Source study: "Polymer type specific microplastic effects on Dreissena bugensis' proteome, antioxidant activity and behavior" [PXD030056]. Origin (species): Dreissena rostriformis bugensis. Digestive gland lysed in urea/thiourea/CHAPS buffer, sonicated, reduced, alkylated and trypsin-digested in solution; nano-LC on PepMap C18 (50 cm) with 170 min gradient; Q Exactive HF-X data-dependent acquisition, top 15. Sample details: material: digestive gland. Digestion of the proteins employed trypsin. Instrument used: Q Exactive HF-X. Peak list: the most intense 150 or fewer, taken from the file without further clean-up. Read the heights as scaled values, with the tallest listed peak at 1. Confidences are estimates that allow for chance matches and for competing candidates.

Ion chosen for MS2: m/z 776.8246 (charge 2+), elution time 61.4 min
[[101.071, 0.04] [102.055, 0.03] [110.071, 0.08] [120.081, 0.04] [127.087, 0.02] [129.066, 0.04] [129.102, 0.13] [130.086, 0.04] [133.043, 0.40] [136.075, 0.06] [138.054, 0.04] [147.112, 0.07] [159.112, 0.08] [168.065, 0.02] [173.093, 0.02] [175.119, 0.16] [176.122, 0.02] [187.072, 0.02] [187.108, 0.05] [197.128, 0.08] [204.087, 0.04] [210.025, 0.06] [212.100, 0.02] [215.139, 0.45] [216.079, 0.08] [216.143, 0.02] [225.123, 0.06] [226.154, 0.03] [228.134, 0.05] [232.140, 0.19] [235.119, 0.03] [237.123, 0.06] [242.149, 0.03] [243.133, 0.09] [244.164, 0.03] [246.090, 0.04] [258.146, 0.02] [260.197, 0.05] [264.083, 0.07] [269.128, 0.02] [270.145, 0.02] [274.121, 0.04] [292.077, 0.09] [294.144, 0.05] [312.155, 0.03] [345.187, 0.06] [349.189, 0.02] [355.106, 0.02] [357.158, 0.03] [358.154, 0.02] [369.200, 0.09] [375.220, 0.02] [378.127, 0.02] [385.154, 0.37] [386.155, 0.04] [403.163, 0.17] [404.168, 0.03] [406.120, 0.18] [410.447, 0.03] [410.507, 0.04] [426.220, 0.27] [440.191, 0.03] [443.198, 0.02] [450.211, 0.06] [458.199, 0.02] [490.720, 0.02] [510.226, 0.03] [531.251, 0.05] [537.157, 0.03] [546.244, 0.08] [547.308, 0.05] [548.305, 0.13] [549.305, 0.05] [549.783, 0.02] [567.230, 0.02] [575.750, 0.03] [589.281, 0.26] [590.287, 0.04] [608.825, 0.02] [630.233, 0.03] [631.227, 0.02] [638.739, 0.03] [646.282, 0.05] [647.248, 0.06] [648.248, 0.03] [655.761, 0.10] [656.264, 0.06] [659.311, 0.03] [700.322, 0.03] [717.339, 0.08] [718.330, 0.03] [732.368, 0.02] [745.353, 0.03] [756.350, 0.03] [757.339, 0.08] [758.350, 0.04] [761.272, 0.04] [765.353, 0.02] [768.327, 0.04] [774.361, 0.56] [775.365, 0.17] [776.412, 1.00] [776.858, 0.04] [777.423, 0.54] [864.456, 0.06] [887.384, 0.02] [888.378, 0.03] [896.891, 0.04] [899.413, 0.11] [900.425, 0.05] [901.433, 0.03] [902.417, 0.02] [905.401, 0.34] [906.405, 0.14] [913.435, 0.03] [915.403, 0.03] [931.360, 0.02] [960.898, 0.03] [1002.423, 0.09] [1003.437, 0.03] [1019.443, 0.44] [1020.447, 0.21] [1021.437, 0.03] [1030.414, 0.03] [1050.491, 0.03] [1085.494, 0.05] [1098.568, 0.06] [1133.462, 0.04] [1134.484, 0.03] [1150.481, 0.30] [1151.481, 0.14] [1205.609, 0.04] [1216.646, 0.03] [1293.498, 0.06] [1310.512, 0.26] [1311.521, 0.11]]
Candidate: EIC[Carbamidomethyl]MNMGQYGHGR (secure)
Molecular formula: C62H97N21O20S3
Calculated monoisotopic mass: 1551.6381 Da
Mass error: -2.2 ppm
Source protein: Uncharacterized protein (DPMN_032298, A0A9D4M2L6)
Precursor neutral mass: 1551.635 Da
Residues whose order the peaks leave open: E1-I2
Assignments: y7 774.361 | a2 215.139 | y9 1019.443 | C(cam) immonium 133.043 | b3-H2O 385.154 | y8 905.401 | y10 1150.481 | y4 426.220 | y5 589.281 | y11 1310.512 | y9 isotope 1020.447 | y2 232.140 | int C[Carbamidomethyl]MN 406.120 | b3 403.163 | y7 isotope 775.365 | y1 175.119 | y10 isotope 1151.481 | y8 isotope 906.405 | y11 isotope 1311.521 | y11++ 655.761 | y9-NH3 1002.423 | b2 243.133 | int C[Carbamidomethyl]M 292.077 | y3 369.200 | y7-NH3 757.339 | y6 717.339 | H immonium 110.071 | int C[Carbamidomethyl]M-CO 264.083 | y11-NH3++ 647.248 | Y immonium 136.075 | y11++ isotope 656.264 | y11-NH3 1293.498 | b2-H2O 225.123 | y5 isotope 590.287 | int MN 246.090 | b6-H2O 761.272 | int IC[Carbamidomethyl] 274.121 | b3-H2O isotope 386.155 | Q immonium 101.071 | y10-NH3 1133.462 | y8-NH3 888.378 | a1 102.055 | int C[Carbamidomethyl]MNM 537.157 | b5-H2O 630.233 | y10++ 575.750 | y9++ 510.226 | b3 isotope 404.168 | a2 isotope 216.143 | y1 isotope 176.122 | y10-NH3++ 567.230